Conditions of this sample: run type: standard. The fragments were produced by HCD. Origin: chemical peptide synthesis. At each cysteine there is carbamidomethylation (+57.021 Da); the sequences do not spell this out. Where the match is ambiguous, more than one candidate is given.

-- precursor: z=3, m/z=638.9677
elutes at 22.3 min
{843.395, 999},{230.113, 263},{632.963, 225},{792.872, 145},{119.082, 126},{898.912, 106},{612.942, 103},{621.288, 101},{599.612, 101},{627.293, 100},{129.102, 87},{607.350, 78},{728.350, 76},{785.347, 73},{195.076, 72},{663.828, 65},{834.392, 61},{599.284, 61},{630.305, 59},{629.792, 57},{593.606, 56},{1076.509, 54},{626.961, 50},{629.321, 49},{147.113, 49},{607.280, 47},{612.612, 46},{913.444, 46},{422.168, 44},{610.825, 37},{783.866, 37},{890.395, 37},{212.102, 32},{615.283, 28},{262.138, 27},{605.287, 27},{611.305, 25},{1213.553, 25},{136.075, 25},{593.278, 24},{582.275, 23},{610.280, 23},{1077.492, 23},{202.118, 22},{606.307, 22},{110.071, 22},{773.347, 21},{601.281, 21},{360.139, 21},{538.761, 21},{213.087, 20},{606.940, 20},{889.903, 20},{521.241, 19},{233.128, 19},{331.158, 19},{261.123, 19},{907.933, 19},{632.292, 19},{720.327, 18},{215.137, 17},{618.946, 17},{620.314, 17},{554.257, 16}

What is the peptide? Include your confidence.
TQTEELHYKYTVCDK
How sure: 0.99

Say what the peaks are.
{"147.11": "y1", "262.14": "y2", "422.17": "y3", "521.24": "y4", "261.12": "y4++", "785.35": "y6", "913.44": "y7", "1076.51": "y8", "538.76": "y8++", "1213.55": "y9", "607.28": "y9++", "663.83": "y10++", "728.35": "y11++", "792.87": "y12++", "843.40": "y13++", "605.29": "y14+++", "230.11": "b2", "331.16": "b3", "129.10": "y1-H2O", "783.87": "y12-H2O++", "834.39": "y13-H2O++", "898.91": "y14-NH3++", "212.10": "b2-H2O", "213.09": "b2-NH3", "202.12": "a2", "632.96": "precursor-H2O+++", "360.14": "int(TEE)", "110.07": "immonium H", "136.08": "immonium Y"}